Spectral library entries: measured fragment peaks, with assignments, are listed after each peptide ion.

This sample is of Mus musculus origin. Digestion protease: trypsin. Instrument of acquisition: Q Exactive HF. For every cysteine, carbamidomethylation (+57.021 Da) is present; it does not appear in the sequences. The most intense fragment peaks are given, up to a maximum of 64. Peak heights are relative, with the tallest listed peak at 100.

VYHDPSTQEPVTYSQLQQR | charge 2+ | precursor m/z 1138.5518
110.072 21 imm. H
161.670 2
175.119 14 y1+
214.727 13
214.740 4
235.144 4 a2+
253.093 68 internal HD
253.107 3
303.178 9 y2+
303.948 2
379.442 2
382.189 8 b3-H2O+
400.198 51 b3+
416.156 17 internal YHD
431.236 10 y3+
442.427 3
515.225 100 b4+
520.660 3
543.240 3 internal PSTQE
565.596 3
565.637 3
567.387 4
599.590 3
759.412 14 y6+
782.346 3 b7-H2O+
795.325 3
856.524 11
881.440 10 y15++
881.944 12 y15++ M+1
922.473 11 y7+
928.417 11 b8+
970.233 4
998.976 5 y17-NH3++
1007.484 49 y17++
1023.519 17 y8+
1029.470 3 a9+
1057.456 30 b9+
1089.016 12 y18++
1094.015 3
1120.541 3
1121.524 3
1129.549 4 p-H2O++
1130.040 21 p-NH3++
1219.643 60 y10+
1348.687 22 y11+
1476.750 11 y12+
1517.697 3 b13+
1577.792 9 y13+
1664.821 5 y14+
1743.869 4 y15-H2O+
1744.842 5 y15-NH3+
1761.877 95 y15+
1876.912 23 y16+
2050.787 3
2102.004 3
Assignment confidence: confident

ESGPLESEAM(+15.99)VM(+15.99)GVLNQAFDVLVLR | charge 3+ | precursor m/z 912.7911
101.071 17 imm. Q
120.081 58 imm. F
129.102 28
136.076 30
147.113 14
159.092 13
175.119 58 y1+
183.149 13 internal PL-CO
200.103 11 internal QA
200.139 11 internal LN-CO
201.123 12
205.064 18 internal M(+15.99)G
211.144 11 internal PL
213.159 15 internal VL
214.541 11
228.134 25 internal LN
242.149 13
243.109 19 internal NQ
247.111 10 internal M(+15.99)V
276.137 18
288.203 50 y2+
304.132 19 internal VM(+15.99)G
340.186 13 internal PLE
353.145 19 b4-H2O+
375.205 13
387.270 23 y3+
397.208 13 internal GPLE
438.235 37
466.230 33 b5-H2O+
484.240 17 b5+
500.355 40 y4+
524.218 12
542.190 12
544.321 18
573.752 11
595.271 21 b6-H2O+
599.423 31 y5+
605.387 12
613.282 31 b6+
647.270 13
657.403 10
675.779 15
714.452 39 y6+
785.462 12
861.518 94 y7+
900.393 12 b9+
914.506 19
932.556 100 y8+
1029.416 11 b10-H2O+
1043.548 22
1044.572 12
1047.426 25 b10+
1060.613 40 y9+
1146.493 20 b11+
1156.627 14
1157.632 20 y10-NH3+
1174.658 97 y10+
1270.714 19 y11-NH3+
1287.743 77 y11+
1298.706 13
1314.696 19
1350.551 12 b13+
1443.833 24 y13+
1500.772 16
Assignment confidence: confident

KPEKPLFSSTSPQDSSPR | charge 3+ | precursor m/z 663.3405
102.055 4 imm. E
110.072 6
120.081 35 imm. F
129.102 22
132.102 4
171.077 6 internal ST-H2O
175.119 7 y1+
183.076 4
183.149 5
187.108 16
189.087 6 internal ST
210.025 30
213.774 17
213.787 17
216.098 13 internal QD-CO
219.134 4
226.082 4
226.118 5 internal PQ
244.093 16 internal QD
272.171 4 y2+
318.026 12
318.081 47
318.202 17
345.140 6
355.196 6 b3+
368.009 16
385.176 8 y7-NH3++
393.690 78 y7++
406.754 6
446.236 21 y4+
450.273 5
474.184 4
486.291 8
507.782 4 b9++
516.034 6
533.207 28
549.303 4 b10-H2O++
561.262 21 y5+
563.266 6
575.753 6
616.131 6
619.475 5
645.993 5
689.318 14 y6+
714.404 5
786.373 100 y7+
873.404 32 y8+
930.459 8 y17++
974.454 7 y9+
981.404 6
1061.483 6 y10+
1082.457 12
1148.512 14 y11+
1202.641 13 b11+
Assignment confidence: confident